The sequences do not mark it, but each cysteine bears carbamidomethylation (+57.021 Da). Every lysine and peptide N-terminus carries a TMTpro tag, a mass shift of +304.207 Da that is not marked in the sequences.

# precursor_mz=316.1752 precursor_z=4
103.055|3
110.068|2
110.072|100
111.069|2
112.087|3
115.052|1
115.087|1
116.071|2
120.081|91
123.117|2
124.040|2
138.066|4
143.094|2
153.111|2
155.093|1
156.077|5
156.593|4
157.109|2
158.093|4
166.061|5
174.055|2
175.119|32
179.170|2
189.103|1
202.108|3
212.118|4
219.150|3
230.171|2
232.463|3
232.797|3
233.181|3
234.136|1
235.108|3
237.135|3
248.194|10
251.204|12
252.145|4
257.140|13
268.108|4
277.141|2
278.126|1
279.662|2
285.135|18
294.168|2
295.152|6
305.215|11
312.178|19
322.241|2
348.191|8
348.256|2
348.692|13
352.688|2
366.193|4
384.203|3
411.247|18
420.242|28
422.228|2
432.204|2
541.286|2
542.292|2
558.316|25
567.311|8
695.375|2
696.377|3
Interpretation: N(+0.98)FHFVHR [99%]
Calculated monoisotopic mass: 1260.6688 Da; Precursor mass error: +2.3 ppm; Bonds covered: 6 of 6; Observed mass: 1260.672 Da
Peak identities: immonium H 110.072 | immonium F 120.081 | y1+ 175.119 | b1+ 420.242 | y4+ 558.316 | y2+ 312.178 | y3+ 411.247 | int FH 285.135 | int FH-CO 257.140 | whole tag 305.215 | b2+ 567.311 | y5++ 348.191 | y2-NH3+ 295.152 | y2++ 156.593 | y1-NH3+ 158.093 | int HFV 384.203 | y5+++ 232.463 | immonium R-NH3 112.087 | int VH 237.135 | y2-H2O+ 294.168 | int FHF 432.204 | b3++ 352.688 | y1-H2O+ 157.109 | y4-NH3+ 541.286 | y5+ 695.375 | y4++ 279.662

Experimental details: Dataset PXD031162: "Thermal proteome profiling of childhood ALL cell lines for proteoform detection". Biological source: Homo sapiens. Conditions of this sample: material: cells; health: childhood B cell precursor acute lymphoblastic leukemia; extract: soluble protein after heat treatment; fraction: 55. For digestion, trypsin was used. Peptides were fragmented with HCD and the spectra were recorded on Q Exactive HF.